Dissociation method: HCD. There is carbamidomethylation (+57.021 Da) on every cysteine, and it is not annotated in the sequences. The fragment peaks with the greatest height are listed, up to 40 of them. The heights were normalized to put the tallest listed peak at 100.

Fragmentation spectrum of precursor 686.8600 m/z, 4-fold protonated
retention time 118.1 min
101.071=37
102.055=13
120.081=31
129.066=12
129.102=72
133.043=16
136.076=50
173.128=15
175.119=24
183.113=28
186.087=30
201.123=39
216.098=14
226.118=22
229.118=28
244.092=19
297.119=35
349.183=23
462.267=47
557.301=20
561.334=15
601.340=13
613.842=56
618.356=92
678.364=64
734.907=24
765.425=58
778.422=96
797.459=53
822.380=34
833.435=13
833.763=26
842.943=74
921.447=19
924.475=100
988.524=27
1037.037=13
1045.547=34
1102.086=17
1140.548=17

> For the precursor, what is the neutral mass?
Computed: 2743.411 Da. Method: (m/z − 1.00728) × 4.

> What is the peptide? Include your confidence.
LDQGQLNKYESLELCRPVLQQGR [0.99]

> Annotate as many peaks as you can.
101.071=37 [immonium Q]
102.055=13 [immonium E]
120.081=31 [unassigned]
129.066=12 [unassigned]
129.102=72 [unassigned]
133.043=16 [immonium C(cam)]
136.076=50 [immonium Y]
173.128=15 [unassigned]
175.119=24 [y1+]
183.113=28 [unassigned]
186.087=30 [QG internal]
201.123=39 [a2+]
216.098=14 [DQ-CO internal]
226.118=22 [unassigned]
229.118=28 [b2+]
244.092=19 [DQ internal]
297.119=35 [unassigned]
349.183=23 [unassigned]
462.267=47 [unassigned]
557.301=20 [y9++]
561.334=15 [unassigned]
601.340=13 [y5+]
613.842=56 [y10++]
618.356=92 [unassigned]
678.364=64 [y11++]
734.907=24 [y12++]
765.425=58 [unassigned]
778.422=96 [y13++]
797.459=53 [y7+]
822.380=34 [unassigned]
833.435=13 [unassigned]
833.763=26 [unassigned]
842.943=74 [y14++]
921.447=19 [unassigned]
924.475=100 [y15++]
988.524=27 [y16++]
1037.037=13 [y17-NH3++]
1045.547=34 [y17++]
1102.086=17 [y18++]
1140.548=17 [unassigned]